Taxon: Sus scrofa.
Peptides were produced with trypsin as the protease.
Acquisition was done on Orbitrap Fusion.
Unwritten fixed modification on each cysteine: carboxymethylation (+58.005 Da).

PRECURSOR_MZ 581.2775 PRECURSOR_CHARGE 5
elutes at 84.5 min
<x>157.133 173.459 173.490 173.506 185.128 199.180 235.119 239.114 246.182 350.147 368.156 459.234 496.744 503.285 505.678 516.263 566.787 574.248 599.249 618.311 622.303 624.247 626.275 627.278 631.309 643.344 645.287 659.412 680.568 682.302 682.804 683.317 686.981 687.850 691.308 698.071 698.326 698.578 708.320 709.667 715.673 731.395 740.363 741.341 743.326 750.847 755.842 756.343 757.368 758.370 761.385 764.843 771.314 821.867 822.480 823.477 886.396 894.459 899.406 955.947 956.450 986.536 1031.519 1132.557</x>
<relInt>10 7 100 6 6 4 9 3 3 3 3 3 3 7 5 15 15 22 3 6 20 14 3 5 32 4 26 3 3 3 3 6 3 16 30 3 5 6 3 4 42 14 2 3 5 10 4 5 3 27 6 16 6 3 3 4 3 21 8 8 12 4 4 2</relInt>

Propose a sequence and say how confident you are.
  LATDKNDPHLCDFIETHYLDEQVK, probability 99%

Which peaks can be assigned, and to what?
157.133 [a2], 185.128 [b2], 235.119 [PH internal], 239.114 [TH internal], 246.182 [y2], 350.147 [DPH internal], 368.156 [ETH internal], 496.744 [b9++], 503.285 [y4], 516.263 [y8++], 566.787 [y9++], 618.311 [y5], 622.303 [y10-H2O++], 624.247 [PHLCD internal], 631.309 [y10++], 643.344 [b6], 682.302 [b12-H2O++], 682.804 [b12-H2O++ 13C], 683.317 [y16+++], 687.850 [y11++], 691.308 [b12++], 715.673 [y17+++], 731.395 [y6], 740.363 [b7-H2O], 741.341 [b7-NH3], 755.842 [b13-H2O++], 756.343 [b13-H2O++ 13C], 758.370 [b7], 761.385 [y12++], 764.843 [b13++], 771.314 [PHLCDF internal], 886.396 [b22+++], 894.459 [y7], 899.406 [y14++], 955.947 [y15++], 956.450 [y15++ 13C], 1031.519 [y8], 1132.557 [y9]

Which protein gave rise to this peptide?
Ferritin (A0A8D0ZW07), residues 121 to 144; the same sequence is also encoded elsewhere (other genes: 3).

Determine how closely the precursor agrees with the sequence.
We calculate m/z 581.2771, so the error is +0.7 ppm.

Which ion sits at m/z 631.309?
The annotation at m/z 631.309 is y10++, which stands for the last 10 residues (ETHYLDEQVK), charge 2+.

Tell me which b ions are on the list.
b2, b6, b7, b9, b12, b13 and b22.